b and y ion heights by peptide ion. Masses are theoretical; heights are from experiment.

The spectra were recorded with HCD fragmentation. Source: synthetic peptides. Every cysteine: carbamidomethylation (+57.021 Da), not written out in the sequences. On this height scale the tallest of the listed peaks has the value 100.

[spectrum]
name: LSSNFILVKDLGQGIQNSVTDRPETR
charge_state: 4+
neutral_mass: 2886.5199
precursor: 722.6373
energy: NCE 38
| Peak m/z | RA | assignment |
| :--- | :--- | :--- |
| 276.17 | 100 | y2 |
| 885.96 | 84 | y16 2+ |
| 943.47 | 81 | y17 2+ |
| 829.42 | 72 | y15 2+ |
| 201.12 | 64 | b2 |
| 1007.52 | 64 | y18 2+ |
| 736.88 | 62 | y13 2+ |
| 658.36 | 52 | y5 |
| 329.69 | 51 | y5 2+ |
| 651.82 | 44 | y11 2+ |
| 502.26 | 44 | y4 |
| 1057.05 | 42 | y19 2+ |
| 175.12 | 40 | y1 |
| 1113.60 | 38 | y20 2+ |
| 672.02 | 29 | y18 3+ |
| 1058.08 | 26 | b20 2+ |
| 549.27 | 24 | b5 |
| 587.79 | 23 | y10 2+ |
| 800.91 | 17 | y14 2+ |
| 708.37 | 15 | y12 2+ |
| 1170.14 | 14 | y21 2+ |
| 530.77 | 11 | y9 2+ |
| 402.20 | 8 | b4 |
| 662.35 | 8 | b6 |
| 437.72 | 7 | y7 2+ |
| 742.73 | 7 | y20 3+ |
| 780.43 | 6 | y21 3+ |
| 705.04 | 6 | y19 3+ |
| 896.48 | 5 | y24 3+ |
| 773.39 | 4 | y6 |
| 559.32 | 4 | b10 2+ |
| 487.26 | 3 | y8 2+ |

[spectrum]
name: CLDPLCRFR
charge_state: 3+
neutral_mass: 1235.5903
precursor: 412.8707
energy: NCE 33
| Peak m/z | RA | assignment |
| :--- | :--- | :--- |
| 424.73 | 100 | y6 2+ |
| 482.25 | 8 | y7 2+ |
| 538.79 | 5 | y8 2+ |
| 175.12 | 4 | y1 |
| 376.21 | 4 | y5 2+ |
| 319.66 | 2 | y4 2+ |
| 322.19 | 2 | y2 |
| 274.12 | 2 | b2 |
| 389.15 | 1 | b3 |
| 638.32 | 1 | y4 |
| 751.40 | 1 | y5 |
| 478.29 | 1 | y3 |
| 239.65 | 1 | y3 2+ |
| 486.20 | 1 | b4 |
| 848.46 | 1 | y6 |

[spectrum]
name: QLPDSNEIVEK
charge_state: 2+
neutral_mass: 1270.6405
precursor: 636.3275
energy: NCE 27
| Peak m/z | RA | assignment |
| :--- | :--- | :--- |
| 515.76 | 100 | y9 2+ |
| 1030.51 | 81 | y9 |
| 242.15 | 28 | b2 |
| 818.43 | 8 | y7 |
| 933.45 | 6 | y8 |
| 375.22 | 5 | y3 |
| 276.16 | 5 | y2 |
| 147.11 | 4 | y1 |
| 572.30 | 3 | y10 2+ |
| 488.31 | 3 | y4 |
| 731.39 | 3 | y6 |
| 617.35 | 2 | y5 |
| 339.20 | 1 | b3 |
| 1143.59 | 1 | y10 |
| 996.50 | 1 | b9 |
| 897.43 | 1 | b8 |
| 1125.54 | 1 | b10 |
| 784.35 | 1 | b7 |

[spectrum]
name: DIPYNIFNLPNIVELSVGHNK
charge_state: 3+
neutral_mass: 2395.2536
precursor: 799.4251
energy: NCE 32
| Peak m/z | RA | assignment |
| :--- | :--- | :--- |
| 883.46 | 100 | y8 |
| 1306.71 | 95 | y12 |
| 982.53 | 83 | y9 |
| 653.86 | 83 | y12 2+ |
| 641.34 | 65 | y6 |
| 754.42 | 51 | y7 |
| 455.24 | 48 | y4 |
| 261.16 | 29 | y2 |
| 229.12 | 29 | b2 |
| 554.30 | 26 | y5 |
| 840.96 | 26 | y15 2+ |
| 716.36 | 26 | b6 |
| 710.40 | 25 | y13 2+ |
| 603.28 | 17 | b5 |
| 1209.66 | 17 | y11 |
| 398.21 | 16 | y3 |
| 1095.62 | 15 | y10 |
| 1090.56 | 14 | b9 |
| 491.77 | 12 | y9 2+ |
| 954.52 | 11 | y17 2+ |
| 977.47 | 10 | b8 |
| 326.17 | 10 | b3 |
| 1419.80 | 9 | y13 |
| 1533.84 | 7 | y14 |
| 605.33 | 5 | y11 2+ |

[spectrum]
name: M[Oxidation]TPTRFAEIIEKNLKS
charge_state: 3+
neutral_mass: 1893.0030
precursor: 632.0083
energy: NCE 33
| Peak m/z | RA | assignment |
| :--- | :--- | :--- |
| 823.47 | 100 | y14 2+ |
| 950.44 | 53 | b8 |
| 249.09 | 45 | b2 |
| 831.49 | 33 | y7 |
| 718.41 | 29 | y6 |
| 1063.52 | 24 | b9 |
| 234.14 | 18 | y2 |
| 106.05 | 17 | y1 |
| 589.37 | 13 | y5 |
| 475.72 | 12 | b8 2+ |
| 461.27 | 11 | y4 |
| 821.40 | 11 | b7 |
| 774.40 | 11 | b13 2+ |
| 750.36 | 10 | b6 |
| 411.20 | 9 | b7 2+ |
| 944.58 | 8 | y8 |
| 472.79 | 6 | y8 2+ |
| 603.29 | 6 | b5 |
| 416.25 | 6 | y7 2+ |

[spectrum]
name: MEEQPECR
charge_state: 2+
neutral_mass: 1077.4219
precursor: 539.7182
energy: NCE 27
| Peak m/z | RA | assignment |
| :--- | :--- | :--- |
| 561.24 | 100 | y4 |
| 818.35 | 38 | y6 |
| 261.09 | 37 | b2 |
| 689.30 | 19 | y5 |
| 390.13 | 16 | b3 |
| 518.19 | 12 | b4 |
| 947.39 | 10 | y7 |
| 281.13 | 9 | y4 2+ |
| 335.15 | 6 | y2 |
| 409.68 | 4 | y6 2+ |
| 464.19 | 3 | y3 |
| 474.20 | 2 | y7 2+ |
| 175.12 | 1 | y1 |
| 345.16 | 1 | y5 2+ |
| 744.29 | 1 | b6 |
| 615.24 | 1 | b5 |

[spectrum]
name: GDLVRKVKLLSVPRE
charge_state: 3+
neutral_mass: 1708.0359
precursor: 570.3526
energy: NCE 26
| Peak m/z | RA | assignment |
| :--- | :--- | :--- |
| 561.87 | 100 | b10 2+ |
| 587.31 | 74 | y5 |
| 505.33 | 65 | b9 2+ |
| 448.79 | 58 | b8 2+ |
| 700.40 | 43 | y6 |
| 813.48 | 25 | y7 |
| 654.92 | 20 | b12 2+ |
| 401.21 | 20 | y3 |
| 148.06 | 15 | y1 |
| 605.39 | 13 | b11 2+ |
| 471.29 | 11 | y8 2+ |
| 500.28 | 9 | y4 |
| 384.74 | 9 | b7 2+ |
| 768.47 | 7 | b7 |
| 896.57 | 6 | b8 |
| 520.83 | 4 | y9 2+ |
| 669.40 | 4 | b6 |
| 286.14 | 4 | b3 |
| 941.58 | 3 | y8 |
| 712.46 | 3 | y12 2+ |
| 662.92 | 2 | y11 2+ |
| 584.87 | 2 | y10 2+ |
| 769.00 | 2 | y13 2+ |
| 541.31 | 2 | b5 |
| 350.70 | 2 | y6 2+ |
| 173.06 | 2 | b2 |

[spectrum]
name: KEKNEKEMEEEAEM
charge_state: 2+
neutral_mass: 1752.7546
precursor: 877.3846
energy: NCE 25
| Peak m/z | RA | assignment |
| :--- | :--- | :--- |
| 802.86 | 100 | b13 2+ |
| 738.34 | 50 | b12 2+ |
| 702.82 | 22 | b11 2+ |
| 757.42 | 5 | b6 |
| 813.34 | 5 | y13 2+ |
| 748.82 | 4 | y12 2+ |
| 638.30 | 4 | b10 2+ |
| 629.33 | 4 | b5 |
| 1017.50 | 4 | b8 |
| 1146.55 | 4 | b9 |
| 886.46 | 4 | b7 |
| 279.10 | 3 | y2 |
| 479.18 | 3 | y4 |
| 1275.59 | 3 | b10 |
| 386.24 | 3 | b3 |
| 350.14 | 2 | y3 |
| 608.22 | 2 | y5 |
| 258.14 | 2 | b2 |
| 150.06 | 2 | y1 |
| 1125.44 | 2 | y9 |
| 500.28 | 1 | b4 |
| 737.27 | 1 | y6 |
| 1404.63 | 1 | b11 |
| 573.78 | 1 | b9 2+ |
| 1368.53 | 1 | y11 |
| 997.35 | 1 | y8 |
| 1254.49 | 1 | y10 |
| 1475.67 | 1 | b12 |

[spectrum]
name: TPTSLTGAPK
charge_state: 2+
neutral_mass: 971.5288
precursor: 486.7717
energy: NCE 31
| Peak m/z | RA | assignment |
| :--- | :--- | :--- |
| 436.25 | 100 | y9 2+ |
| 774.44 | 47 | y8 |
| 673.39 | 34 | y7 |
| 244.17 | 34 | y2 |
| 199.11 | 31 | b2 |
| 473.27 | 16 | y5 |
| 586.36 | 15 | y6 |
| 147.11 | 10 | y1 |
| 372.22 | 7 | y4 |
| 871.49 | 7 | y9 |
| 300.16 | 5 | b3 |
| 387.72 | 4 | y8 2+ |
| 387.19 | 3 | b4 |
| 315.20 | 3 | y3 |
| 729.38 | 2 | b8 |
| 237.14 | 2 | y5 2+ |
| 500.27 | 2 | b5 |
| 658.34 | 2 | b7 |
| 293.68 | 1 | y6 2+ |
| 601.32 | 1 | b6 |
| 337.20 | 1 | y7 2+ |

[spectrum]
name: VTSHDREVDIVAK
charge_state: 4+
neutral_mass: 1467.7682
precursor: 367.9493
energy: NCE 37
| Peak m/z | RA | assignment |
| :--- | :--- | :--- |
| 147.11 | 100 | y1 |
| 218.15 | 89 | y2 |
| 201.12 | 29 | b2 |
| 317.22 | 26 | y3 |
| 1039.48 | 12 | b9 |
| 520.24 | 11 | b9 2+ |
| 413.20 | 8 | b7 2+ |
| 348.67 | 7 | b6 2+ |
| 462.73 | 6 | b8 2+ |
| 696.34 | 5 | b6 |
| 825.38 | 5 | b7 |
| 430.30 | 5 | y4 |
| 394.55 | 4 | y10 3+ |
| 159.11 | 3 | y3 2+ |
| 545.33 | 3 | y5 |
| 522.79 | 2 | y9 2+ |
| 591.32 | 2 | y10 2+ |
| 423.56 | 2 | y11 3+ |